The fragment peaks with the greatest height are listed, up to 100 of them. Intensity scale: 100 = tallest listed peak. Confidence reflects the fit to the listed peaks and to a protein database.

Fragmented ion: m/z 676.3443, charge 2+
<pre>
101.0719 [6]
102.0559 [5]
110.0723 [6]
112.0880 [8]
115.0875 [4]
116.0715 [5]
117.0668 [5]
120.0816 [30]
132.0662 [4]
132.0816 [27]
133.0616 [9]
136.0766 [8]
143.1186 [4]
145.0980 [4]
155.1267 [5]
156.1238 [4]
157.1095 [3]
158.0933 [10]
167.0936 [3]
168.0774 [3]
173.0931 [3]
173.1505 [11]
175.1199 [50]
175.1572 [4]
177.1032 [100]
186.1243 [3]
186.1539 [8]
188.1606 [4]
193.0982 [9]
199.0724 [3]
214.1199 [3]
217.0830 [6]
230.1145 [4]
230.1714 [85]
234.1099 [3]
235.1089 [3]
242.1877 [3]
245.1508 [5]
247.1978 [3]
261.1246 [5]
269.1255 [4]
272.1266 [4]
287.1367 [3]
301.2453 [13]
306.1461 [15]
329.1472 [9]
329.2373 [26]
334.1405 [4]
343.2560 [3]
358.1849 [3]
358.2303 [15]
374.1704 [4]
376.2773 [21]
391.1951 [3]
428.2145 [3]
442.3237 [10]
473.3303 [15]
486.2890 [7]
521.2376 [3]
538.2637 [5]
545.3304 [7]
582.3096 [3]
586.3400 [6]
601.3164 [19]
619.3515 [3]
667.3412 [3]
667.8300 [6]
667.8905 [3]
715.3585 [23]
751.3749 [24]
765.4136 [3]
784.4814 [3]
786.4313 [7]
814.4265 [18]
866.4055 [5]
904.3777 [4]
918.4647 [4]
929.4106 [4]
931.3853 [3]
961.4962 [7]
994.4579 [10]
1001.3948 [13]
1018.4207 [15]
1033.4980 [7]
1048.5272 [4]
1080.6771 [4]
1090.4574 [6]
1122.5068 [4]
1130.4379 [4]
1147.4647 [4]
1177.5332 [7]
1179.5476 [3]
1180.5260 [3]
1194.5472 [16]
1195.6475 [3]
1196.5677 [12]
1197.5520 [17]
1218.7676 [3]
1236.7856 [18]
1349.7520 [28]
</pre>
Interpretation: (+229.16)-QQDNVFSER
How sure: 0.99
Mods: a TMT 6/10/11-plex tag on the N-terminus
Monoisotopic mass: 1350.6731 Da
Precursor mass error: +0.7 ppm
Matched intensity: 39%
Bonds covered: 8 of 8
Protein's organism: Cupriavidus necator
Measured neutral mass: 1350.674 Da
Stretches of unproven order: none
Marked peaks: y1 175.1199 | y3 391.1951 | y4 538.2637 | y6 751.3749 | y7 866.4055 | y8 994.4579 | b1 358.2303 | b2 486.2890 | b3 601.3164 | b4 715.3585 | b5 814.4265 | b6 961.4962 | b7 1048.5272 | y1-H2O 157.1095 | y1-NH3 158.0933 | y2-NH3 287.1367 | y3-NH3 374.1704 | y4-NH3 521.2376 | y4-NH3++ 261.1246 | a5 786.4313 | p-H2O++ 667.3412 | p-NH3++ 667.8300 | internal DNV 329.1472 | imm(Q) 101.0719 | imm(E) 102.0559 | imm(R-NH3) 112.0880 | imm(F) 120.0816 | whole tag 230.1714

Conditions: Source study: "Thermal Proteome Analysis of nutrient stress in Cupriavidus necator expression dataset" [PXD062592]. Sampled organism(s): Cupriavidus necator H16. Experimental condition: strain: H16; material: cells. The proteins were cleaved with trypsin. For these measurements the instrument was Q Exactive. Fragments with a clear isotope pattern were recalculated as singly charged ions.